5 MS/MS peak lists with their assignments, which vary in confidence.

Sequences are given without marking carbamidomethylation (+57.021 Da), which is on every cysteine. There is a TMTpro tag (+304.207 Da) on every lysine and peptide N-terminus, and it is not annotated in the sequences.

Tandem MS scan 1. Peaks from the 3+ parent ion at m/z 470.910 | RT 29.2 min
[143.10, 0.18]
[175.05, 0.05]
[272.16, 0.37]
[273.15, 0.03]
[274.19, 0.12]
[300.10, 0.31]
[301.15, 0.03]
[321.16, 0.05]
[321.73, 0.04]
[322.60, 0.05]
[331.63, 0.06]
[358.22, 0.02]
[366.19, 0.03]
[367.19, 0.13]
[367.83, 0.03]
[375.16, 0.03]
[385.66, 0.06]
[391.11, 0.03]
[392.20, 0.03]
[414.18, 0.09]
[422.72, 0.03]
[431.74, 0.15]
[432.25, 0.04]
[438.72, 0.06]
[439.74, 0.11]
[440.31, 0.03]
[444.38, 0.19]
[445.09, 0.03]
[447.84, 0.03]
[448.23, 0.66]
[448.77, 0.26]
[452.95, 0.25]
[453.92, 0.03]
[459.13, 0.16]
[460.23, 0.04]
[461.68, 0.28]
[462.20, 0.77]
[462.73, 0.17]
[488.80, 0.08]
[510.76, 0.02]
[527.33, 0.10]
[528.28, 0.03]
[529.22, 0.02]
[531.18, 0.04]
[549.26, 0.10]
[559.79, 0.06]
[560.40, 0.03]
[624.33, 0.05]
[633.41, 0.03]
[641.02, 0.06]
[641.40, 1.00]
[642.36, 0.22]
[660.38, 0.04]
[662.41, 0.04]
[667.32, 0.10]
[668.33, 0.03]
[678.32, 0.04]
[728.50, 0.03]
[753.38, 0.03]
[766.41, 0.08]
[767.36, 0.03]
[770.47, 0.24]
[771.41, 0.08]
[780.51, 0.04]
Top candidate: GAGTAAEGTESR
Certainty: firm, 99%
Molecular formula: C50[13C]7H96N16[15N]2O23
Protein's organism: Streptomyces formicae
Order not fixed by the main ion series: G1-G3, T4-A5, G8-T9, E10-S11
Assignments: 462.20 = a3; 461.68 = y9²⁺; 431.74 = b7²⁺; 367.19 = b6²⁺; 549.26 = y5; 175.05 = y1; 662.41 = b5; 678.32 = y6; 375.16 = y7²⁺; 391.11 = y3

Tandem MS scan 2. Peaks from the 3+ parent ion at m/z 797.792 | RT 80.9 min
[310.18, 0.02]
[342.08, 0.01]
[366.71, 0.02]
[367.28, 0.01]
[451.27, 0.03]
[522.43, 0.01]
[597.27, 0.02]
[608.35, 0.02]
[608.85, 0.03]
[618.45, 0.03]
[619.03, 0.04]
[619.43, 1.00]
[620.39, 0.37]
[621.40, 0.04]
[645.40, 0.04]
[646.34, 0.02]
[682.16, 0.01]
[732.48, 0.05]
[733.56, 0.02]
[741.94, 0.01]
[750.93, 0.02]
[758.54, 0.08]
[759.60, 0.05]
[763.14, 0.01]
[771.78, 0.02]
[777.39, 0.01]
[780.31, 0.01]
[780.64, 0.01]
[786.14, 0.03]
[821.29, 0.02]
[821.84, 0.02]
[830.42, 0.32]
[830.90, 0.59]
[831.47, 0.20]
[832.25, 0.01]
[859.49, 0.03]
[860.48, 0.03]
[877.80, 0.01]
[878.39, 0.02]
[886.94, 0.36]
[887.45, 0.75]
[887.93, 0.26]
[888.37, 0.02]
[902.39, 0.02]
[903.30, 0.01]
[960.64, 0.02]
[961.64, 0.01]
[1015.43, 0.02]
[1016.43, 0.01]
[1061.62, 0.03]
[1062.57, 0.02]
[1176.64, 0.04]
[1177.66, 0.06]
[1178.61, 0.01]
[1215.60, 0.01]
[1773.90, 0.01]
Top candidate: LGAVITTTDPEDAALPAK
Certainty: firm, 99%
Molecular formula: C94[13C]14H181N21[15N]4O34
Protein's organism: Streptomyces formicae
Order not fixed by the main ion series: L1-V4, P10-A14, P16-A17
Assignments: 619.43 = y3; 887.45 = b15²⁺; 830.90 = b14²⁺; 620.39 = y3 M+1; 758.54 = b5; 732.48 = y4; 1176.64 = b9; 645.40 = b4; 786.14 = b13-H2O²⁺; 451.27 = y1; 608.85 = y9²⁺; 859.49 = b6; 1061.62 = b8; 310.18 = y3²⁺; 733.56 = y4 M+1; 646.34 = b4 M+1; 1062.57 = b8 M+1

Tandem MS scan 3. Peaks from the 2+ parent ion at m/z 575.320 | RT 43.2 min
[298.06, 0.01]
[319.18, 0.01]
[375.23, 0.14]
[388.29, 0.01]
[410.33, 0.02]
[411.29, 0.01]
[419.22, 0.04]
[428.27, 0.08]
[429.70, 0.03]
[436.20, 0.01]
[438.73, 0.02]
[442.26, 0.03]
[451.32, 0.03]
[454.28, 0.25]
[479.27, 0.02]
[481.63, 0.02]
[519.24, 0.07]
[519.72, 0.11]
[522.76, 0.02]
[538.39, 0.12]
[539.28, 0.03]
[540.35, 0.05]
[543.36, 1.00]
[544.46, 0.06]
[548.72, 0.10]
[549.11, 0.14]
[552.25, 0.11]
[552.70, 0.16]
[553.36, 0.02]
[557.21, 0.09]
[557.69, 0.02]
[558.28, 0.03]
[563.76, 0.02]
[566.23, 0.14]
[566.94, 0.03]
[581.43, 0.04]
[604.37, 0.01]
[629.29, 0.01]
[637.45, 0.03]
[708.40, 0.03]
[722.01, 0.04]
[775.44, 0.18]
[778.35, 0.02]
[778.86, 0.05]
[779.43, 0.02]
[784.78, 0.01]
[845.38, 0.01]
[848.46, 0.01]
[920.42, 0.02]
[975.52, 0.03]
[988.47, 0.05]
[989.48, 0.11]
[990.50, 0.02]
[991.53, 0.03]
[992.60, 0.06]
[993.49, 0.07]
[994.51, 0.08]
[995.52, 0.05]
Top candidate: HFADTVR
Certainty: fair, 70%
Assignments: 543.36 = y5-H2O; 775.44 = b4; 566.23 = parent-H2O²⁺; 375.23 = y3; 544.46 = y5-H2O M+1; 975.52 = b6; 708.40 = y6; 442.26 = b1

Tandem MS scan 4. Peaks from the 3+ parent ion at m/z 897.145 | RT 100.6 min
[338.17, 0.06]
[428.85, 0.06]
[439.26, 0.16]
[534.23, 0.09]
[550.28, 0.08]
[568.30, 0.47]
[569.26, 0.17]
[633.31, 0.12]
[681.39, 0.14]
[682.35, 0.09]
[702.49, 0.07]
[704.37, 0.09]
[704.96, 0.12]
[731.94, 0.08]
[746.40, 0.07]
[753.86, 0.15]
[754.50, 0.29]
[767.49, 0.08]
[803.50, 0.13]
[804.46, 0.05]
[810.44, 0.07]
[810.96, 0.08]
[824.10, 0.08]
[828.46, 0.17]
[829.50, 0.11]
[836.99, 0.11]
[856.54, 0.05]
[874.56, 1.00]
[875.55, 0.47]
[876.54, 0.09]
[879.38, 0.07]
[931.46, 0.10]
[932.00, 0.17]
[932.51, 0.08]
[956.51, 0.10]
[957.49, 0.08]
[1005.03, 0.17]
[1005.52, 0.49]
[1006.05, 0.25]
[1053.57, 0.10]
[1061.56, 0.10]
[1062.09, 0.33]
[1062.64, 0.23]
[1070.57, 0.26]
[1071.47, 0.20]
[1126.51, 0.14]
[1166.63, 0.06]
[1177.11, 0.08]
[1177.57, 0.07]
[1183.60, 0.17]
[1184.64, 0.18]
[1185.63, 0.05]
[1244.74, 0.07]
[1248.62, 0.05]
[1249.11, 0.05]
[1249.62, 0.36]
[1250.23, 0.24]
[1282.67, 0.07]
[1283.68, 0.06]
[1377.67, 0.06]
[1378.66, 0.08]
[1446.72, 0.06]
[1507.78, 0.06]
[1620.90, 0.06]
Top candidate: GLNITAPGSEYVINQFIETYR
Certainty: firm, 99%
Molecular formula: C116[13C]7H190N28[15N]2O37
Protein's organism: Streptomyces formicae
Order not fixed by the main ion series: G1-I4, P7-E10, Y20-R21
Assignments: 874.56 = b6; 1005.52 = b16²⁺; 875.55 = b6 M+1; 568.30 = y4; 1070.57 = y8; 1071.47 = y8 M+1; 932.00 = b15²⁺; 1183.60 = y9; 828.46 = y6; 569.26 = y4 M+1; 439.26 = y3; 753.86 = b12²⁺; 1126.51 = b18²⁺; 681.39 = y5; 803.50 = b5; 633.31 = y10-NH3²⁺ or y10-H2O²⁺; 829.50 = y6 M+1; 1061.56 = b17²⁺; 956.51 = y7; 1053.57 = y8-NH3; 704.37 = b11²⁺; 1177.11 = b19²⁺; 957.49 = y7 M+1; 550.28 = y4-H2O; 702.49 = b4; 1244.74 = b10; 1282.67 = y10; 1283.68 = y10 M+1; 338.17 = y2; 1166.63 = y9-NH3; 804.46 = b5 M+1; 1249.11 = b20-H2O²⁺; 856.54 = b6-H2O

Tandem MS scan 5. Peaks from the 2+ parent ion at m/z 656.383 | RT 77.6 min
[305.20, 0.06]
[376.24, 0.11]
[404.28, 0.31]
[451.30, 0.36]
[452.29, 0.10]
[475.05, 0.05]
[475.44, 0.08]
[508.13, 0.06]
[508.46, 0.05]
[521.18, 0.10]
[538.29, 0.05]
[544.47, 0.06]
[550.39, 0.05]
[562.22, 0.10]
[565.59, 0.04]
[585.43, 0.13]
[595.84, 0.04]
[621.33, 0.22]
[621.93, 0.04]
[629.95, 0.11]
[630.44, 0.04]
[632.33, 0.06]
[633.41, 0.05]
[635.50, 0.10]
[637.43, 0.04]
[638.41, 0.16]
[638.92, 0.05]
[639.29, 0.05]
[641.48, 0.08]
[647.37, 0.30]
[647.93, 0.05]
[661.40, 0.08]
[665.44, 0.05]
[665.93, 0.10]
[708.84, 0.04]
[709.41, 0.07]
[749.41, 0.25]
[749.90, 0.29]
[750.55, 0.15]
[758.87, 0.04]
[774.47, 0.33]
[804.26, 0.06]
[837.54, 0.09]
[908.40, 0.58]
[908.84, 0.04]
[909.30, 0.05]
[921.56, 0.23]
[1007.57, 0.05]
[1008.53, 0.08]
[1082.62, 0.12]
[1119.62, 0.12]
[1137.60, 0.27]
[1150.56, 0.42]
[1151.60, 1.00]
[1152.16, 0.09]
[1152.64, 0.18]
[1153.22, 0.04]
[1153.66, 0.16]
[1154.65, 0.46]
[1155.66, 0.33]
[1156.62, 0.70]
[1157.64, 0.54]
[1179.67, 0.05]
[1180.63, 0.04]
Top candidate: VASVIFSER
Certainty: firm, 99%
Molecular formula: C53[13C]7H99N13[15N]2O17
Protein's organism: Streptomyces formicae
Order not fixed by the main ion series: none
Assignments: 908.40 = y8; 774.47 = b5; 404.28 = b1; 647.37 = parent-H2O²⁺; 1137.60 = b8; 921.56 = b6; 1119.62 = b8-H2O; 376.24 = a1; 562.22 = b3; 521.18 = y4-NH3; 837.54 = y7; 475.44 = b2; 661.40 = b4; 1008.53 = b7; 538.29 = y4

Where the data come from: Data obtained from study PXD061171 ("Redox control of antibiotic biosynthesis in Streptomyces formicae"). Origin (species): Streptomyces formicae. Sample details: material: whole-cell biomass; medium: SFM agar; time: 5 days growth. Proteolysis: trypsin. The measurements used Orbitrap Eclipse as the mass spectrometer and CID for fragmentation. Fragment tolerance: 0.5 m/z.